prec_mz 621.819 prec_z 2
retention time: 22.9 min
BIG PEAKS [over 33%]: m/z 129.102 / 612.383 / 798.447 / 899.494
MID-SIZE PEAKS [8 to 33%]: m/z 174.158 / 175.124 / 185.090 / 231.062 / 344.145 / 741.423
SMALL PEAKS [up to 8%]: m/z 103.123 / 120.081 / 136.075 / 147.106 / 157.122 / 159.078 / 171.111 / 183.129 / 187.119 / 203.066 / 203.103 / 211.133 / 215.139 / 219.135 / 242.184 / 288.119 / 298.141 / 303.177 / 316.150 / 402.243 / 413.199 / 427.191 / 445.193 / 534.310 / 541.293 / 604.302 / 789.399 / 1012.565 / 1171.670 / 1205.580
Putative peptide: DDLTGEPLVQR
Confidence: very strong
Chemical formula: C52H87N15O20 | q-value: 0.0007 | Neutral mass: 1241.623 Da | Residues the ladder does not order: P7-L8, Q10-R11
Peak labels: 303.18 (y2), 402.24 (y3), 612.38 (y5), 741.42 (y6), 798.45 (y7), 899.49 (y8), 231.06 (b2), 344.15 (b3), 445.19 (b4), 203.07 (a2), 316.15 (a3), 215.14 (int(LT)), 288.12 (int(TGE))

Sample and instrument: The proteins underwent trypsin digestion.